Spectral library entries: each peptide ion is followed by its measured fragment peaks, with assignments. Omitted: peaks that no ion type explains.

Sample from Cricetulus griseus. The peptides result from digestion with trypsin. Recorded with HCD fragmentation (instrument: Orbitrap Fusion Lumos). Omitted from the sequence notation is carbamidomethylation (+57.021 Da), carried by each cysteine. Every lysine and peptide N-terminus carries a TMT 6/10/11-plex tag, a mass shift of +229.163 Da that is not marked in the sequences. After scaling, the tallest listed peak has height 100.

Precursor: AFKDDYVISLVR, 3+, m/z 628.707
120.081 10 imm. F
136.076 13 imm. Y
158.093 11 y1-NH3+
175.119 59 y1+
201.124 7 int. IS
230.171 96 whole tag
257.161 14 y2-NH3+
273.213 13 a1+
274.188 7 y2+
301.208 20 b1+
403.271 5 b3++
448.276 6 b2+
460.785 28 b4++
474.304 11 y4+
518.299 100 b5++
587.388 13 y5+
599.830 56 b6++
649.364 60 b7++
686.457 10 y6+
705.906 21 b8++
718.921 4 y10++
740.417 31 b9-H2O++
749.423 20 b9++
792.455 10 y11++
849.521 60 y7+
964.549 31 y8+
1079.574 11 y9+
Match probability: 0.99

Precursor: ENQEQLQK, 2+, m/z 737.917
230.170 100 whole tag
331.218 18 a1+
359.213 28 b1+
376.276 50 y1+
473.257 19 b2+
487.308 7 y2-NH3+
504.335 28 y2+
573.319 14 a3+
601.313 21 b3+
617.419 26 y3+
702.363 15 a4+
728.451 7 y4-NH3+
729.404 39 prec-NH3++
730.356 41 b4+
745.477 21 y4+
830.421 18 a5+
858.416 65 b5+
874.518 19 y5+
943.504 10 a6+
971.501 39 b6+
1002.577 8 y6+
1071.565 8 a7+
1099.560 21 b7+
1116.620 12 y7+
Match probability: 0.99